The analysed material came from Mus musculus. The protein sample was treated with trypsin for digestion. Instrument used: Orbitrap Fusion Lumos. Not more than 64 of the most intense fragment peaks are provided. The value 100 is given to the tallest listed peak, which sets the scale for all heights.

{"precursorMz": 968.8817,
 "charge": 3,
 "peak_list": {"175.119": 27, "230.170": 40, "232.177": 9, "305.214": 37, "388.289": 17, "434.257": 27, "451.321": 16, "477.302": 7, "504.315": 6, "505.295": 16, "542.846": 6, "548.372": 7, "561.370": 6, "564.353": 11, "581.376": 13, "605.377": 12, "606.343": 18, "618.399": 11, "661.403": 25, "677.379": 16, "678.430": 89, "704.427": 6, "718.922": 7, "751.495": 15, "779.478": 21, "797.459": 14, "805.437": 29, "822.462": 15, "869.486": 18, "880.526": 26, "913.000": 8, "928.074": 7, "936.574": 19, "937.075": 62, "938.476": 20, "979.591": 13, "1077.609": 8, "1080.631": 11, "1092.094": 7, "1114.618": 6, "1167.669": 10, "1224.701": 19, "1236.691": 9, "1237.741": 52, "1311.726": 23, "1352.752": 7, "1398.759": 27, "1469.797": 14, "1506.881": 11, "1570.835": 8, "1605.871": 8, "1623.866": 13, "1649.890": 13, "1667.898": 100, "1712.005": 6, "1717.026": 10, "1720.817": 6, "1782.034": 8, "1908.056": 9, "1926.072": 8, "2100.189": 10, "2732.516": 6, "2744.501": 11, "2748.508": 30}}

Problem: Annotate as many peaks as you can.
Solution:
- 175.12: y1
- 581.38: y5
- 678.43: y6
- 779.48: y7
- 880.53: y8
- 979.59: y9
- 1167.67: y11
- 1224.70: y12
- 1311.73: y13
- 1398.76: y14
- 1469.80: y15
- 1570.84: y16
- 1667.90: y17
- 2100.19: y18
- 434.26: b1
- 505.30: b2
- 606.34: b3
- 677.38: b4
- 805.44: b5
- 1237.74: b6
- 1506.88: b9
- 797.46: b10^2
- 869.49: b12^2
- 913.00: b13^2
- 564.35: y5-NH3
- 661.40: y6-NH3
- 1649.89: y17-H2O
- 477.30: a2
- 504.32: int PPPLV
- 561.37: int QK(+304.21)
- 305.21: intact tag

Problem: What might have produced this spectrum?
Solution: (+304.21)-EATAQK(+304.21)PTASSGSTVTTPPPLVR, probability 0.99

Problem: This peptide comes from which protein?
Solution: Transcriptional repressor p66 alpha (Gatad2a, Q8CHY6), residues 169 to 191.

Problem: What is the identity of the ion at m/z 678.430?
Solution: m/z 678.430 = y6; the last 6 residues (PPPLVR), charge 1+.

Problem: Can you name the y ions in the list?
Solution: y1, y5, y6, y7, y8, y9, y11, y12, y13, y14, y15, y16, y17 and y18.

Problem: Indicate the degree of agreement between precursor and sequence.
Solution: Using the theoretical m/z of 968.8811, one obtains an error of +0.7 ppm.